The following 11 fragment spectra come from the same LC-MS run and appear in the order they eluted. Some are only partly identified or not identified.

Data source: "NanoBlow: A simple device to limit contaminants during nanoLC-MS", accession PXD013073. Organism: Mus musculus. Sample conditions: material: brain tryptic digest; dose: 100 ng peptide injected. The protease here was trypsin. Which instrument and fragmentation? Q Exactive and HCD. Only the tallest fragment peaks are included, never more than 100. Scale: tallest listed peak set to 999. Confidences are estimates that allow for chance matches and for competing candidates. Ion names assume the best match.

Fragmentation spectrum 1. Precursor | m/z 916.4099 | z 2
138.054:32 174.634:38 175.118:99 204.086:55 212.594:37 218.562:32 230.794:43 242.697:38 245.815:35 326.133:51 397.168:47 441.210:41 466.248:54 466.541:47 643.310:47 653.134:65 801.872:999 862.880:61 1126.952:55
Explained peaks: none
First choice: none found
Precursor neutral mass: 1830.805 Da

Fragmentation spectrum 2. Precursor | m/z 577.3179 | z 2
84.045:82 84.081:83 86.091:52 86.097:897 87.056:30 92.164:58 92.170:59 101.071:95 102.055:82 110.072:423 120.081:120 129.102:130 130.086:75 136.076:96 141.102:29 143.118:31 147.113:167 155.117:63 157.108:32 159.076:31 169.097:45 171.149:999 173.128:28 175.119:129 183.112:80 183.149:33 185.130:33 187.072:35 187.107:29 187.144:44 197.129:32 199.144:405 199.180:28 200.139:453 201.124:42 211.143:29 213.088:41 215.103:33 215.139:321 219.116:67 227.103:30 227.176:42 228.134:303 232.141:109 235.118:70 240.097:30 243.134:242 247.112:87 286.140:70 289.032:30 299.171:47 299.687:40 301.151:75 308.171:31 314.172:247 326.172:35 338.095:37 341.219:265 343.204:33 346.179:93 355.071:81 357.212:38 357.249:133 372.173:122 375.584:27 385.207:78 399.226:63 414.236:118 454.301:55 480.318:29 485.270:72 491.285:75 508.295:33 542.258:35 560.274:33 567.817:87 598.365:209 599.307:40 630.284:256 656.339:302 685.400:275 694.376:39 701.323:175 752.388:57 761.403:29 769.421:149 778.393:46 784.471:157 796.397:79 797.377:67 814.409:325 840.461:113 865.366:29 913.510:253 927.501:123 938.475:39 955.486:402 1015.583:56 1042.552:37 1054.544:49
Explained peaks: none
First choice: no reliable match
Precursor neutral mass: 1152.621 Da

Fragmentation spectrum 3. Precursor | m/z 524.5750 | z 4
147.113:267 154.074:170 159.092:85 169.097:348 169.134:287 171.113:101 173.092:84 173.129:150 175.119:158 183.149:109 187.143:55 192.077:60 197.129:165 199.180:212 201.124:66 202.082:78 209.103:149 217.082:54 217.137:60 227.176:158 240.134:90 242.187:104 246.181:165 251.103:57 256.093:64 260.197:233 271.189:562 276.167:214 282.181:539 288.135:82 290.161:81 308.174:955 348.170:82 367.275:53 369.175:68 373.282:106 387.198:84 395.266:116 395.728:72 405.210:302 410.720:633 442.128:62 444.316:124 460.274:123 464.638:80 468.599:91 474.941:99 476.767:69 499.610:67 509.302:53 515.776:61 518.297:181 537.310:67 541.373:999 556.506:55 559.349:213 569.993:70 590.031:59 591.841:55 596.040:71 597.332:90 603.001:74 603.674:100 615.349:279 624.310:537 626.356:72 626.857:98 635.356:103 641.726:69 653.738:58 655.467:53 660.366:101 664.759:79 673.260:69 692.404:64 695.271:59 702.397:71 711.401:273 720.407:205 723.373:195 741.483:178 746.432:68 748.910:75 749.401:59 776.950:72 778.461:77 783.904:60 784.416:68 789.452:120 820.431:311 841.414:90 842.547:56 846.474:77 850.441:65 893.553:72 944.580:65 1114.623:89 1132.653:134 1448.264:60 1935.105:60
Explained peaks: none
First choice: unidentified
Precursor neutral mass: 2094.271 Da

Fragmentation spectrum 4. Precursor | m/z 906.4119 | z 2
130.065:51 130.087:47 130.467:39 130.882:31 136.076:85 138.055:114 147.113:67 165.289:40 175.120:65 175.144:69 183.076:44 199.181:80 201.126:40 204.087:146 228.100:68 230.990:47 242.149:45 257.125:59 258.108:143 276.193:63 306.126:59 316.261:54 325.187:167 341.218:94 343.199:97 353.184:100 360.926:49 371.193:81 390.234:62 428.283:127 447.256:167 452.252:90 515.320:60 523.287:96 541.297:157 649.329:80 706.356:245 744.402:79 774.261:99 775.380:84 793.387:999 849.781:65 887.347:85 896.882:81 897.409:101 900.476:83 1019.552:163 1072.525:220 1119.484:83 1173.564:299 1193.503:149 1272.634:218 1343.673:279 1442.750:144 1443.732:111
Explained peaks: none
First choice: unknown
Precursor neutral mass: 1810.809 Da

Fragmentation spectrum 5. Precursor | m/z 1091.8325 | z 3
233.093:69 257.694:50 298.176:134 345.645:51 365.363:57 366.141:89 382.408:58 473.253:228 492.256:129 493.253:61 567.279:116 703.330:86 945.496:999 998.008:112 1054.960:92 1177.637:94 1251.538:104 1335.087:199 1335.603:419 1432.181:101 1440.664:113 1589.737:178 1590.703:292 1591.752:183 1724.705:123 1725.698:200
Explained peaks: none
First choice: no peptide assigned
Precursor neutral mass: 3272.476 Da

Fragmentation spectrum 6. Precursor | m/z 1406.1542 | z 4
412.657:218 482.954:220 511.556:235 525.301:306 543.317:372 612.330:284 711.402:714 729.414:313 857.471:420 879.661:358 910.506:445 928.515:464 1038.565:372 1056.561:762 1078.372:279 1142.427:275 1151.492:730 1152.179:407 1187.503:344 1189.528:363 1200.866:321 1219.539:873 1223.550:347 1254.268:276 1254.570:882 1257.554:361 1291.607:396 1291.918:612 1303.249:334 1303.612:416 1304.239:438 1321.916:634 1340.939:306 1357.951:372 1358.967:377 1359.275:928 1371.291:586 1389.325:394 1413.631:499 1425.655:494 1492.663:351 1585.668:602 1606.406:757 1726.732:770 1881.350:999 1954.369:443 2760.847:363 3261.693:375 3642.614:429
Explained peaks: none
First choice: unknown
Precursor neutral mass: 5620.588 Da

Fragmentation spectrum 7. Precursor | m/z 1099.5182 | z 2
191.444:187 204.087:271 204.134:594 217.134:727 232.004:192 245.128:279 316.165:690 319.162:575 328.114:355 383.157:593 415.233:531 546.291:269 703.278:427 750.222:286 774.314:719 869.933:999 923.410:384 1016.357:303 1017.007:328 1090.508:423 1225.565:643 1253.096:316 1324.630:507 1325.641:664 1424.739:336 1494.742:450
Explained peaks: none
First choice: no peptide assigned
Precursor neutral mass: 2197.022 Da

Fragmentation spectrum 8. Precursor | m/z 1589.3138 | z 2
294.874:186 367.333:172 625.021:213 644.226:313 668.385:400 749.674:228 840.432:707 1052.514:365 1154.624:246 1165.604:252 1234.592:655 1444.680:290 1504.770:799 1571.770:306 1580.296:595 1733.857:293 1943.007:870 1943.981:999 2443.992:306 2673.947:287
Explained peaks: none
First choice: not identified
Precursor neutral mass: 3176.613 Da

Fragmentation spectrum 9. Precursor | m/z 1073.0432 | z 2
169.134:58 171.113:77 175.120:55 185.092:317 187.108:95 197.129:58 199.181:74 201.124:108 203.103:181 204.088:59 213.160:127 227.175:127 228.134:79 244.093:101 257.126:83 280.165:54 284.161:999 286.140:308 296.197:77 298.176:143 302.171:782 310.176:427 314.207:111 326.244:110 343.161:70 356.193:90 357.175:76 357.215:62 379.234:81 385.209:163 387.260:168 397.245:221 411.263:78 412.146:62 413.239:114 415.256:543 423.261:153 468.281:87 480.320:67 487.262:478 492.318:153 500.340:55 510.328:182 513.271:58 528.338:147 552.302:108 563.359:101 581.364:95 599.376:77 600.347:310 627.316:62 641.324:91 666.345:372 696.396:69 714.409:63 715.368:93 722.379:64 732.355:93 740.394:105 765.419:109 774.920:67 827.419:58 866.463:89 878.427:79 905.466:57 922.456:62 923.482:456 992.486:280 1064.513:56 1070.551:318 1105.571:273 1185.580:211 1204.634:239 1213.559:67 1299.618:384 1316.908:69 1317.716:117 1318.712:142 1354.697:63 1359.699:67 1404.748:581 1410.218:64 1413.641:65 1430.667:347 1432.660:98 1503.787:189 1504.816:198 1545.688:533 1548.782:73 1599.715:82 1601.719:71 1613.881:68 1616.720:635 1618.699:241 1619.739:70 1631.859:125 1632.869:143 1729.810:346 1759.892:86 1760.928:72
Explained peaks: none
First choice: unknown
Precursor neutral mass: 2144.072 Da
Part of the spectrum fits: TTVLLADMNDFGTVNEIYK, 2+, precursor 1072.53. Ions: b2 203.10, b3 302.17, y2 310.18, b4 415.26, y3 423.26, b5 528.34, y4 552.30, b6 599.38, y5 666.35, b7 714.41, y6 765.42, y7 866.46, y8 923.48, y9 1070.55, y10 1185.58, y11 1299.62, y12 1430.67, y13 1545.69, y14 1616.72, y15 1729.81

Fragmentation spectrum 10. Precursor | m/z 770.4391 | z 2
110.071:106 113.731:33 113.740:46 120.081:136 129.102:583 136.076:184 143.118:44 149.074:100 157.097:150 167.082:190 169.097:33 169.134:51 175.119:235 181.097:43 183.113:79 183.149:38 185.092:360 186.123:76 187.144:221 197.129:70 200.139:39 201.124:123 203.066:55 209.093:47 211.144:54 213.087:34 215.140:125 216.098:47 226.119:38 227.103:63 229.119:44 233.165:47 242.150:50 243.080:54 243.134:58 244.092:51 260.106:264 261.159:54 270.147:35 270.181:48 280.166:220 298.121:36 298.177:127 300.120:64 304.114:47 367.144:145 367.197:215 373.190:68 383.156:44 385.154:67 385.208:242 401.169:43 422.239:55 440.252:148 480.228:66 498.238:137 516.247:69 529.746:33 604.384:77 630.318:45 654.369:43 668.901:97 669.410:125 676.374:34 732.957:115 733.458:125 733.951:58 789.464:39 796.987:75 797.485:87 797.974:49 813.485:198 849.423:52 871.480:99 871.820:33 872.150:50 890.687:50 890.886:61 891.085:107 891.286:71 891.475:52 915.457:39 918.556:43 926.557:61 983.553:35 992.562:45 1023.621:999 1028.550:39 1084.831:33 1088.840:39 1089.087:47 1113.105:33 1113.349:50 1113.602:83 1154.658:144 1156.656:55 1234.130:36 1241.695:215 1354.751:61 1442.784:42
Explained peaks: none
First choice: not identified
Precursor neutral mass: 1538.864 Da

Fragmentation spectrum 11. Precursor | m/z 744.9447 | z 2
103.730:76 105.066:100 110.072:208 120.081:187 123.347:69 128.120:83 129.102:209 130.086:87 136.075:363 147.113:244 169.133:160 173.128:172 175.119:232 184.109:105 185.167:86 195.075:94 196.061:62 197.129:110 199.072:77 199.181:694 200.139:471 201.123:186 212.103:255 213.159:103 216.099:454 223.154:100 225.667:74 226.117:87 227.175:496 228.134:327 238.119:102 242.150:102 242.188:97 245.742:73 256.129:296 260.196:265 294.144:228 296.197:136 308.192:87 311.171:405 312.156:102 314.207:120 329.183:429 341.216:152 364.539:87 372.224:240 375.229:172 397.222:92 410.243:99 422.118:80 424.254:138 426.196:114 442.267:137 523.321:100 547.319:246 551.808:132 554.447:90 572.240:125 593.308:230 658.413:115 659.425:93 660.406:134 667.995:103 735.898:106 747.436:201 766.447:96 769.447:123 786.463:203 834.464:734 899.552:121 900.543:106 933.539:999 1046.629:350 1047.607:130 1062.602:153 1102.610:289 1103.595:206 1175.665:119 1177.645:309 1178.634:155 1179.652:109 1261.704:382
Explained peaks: none
First choice: no reliable match
Precursor neutral mass: 1487.875 Da
Part of the spectrum fits: NPVDYIQGLLDLK, 2+, precursor 744.41. Ions: y1 147.11, b2 212.10, y2 260.20, b3 311.17, b4 426.20, y6 658.41, y8 899.55, y10 1177.65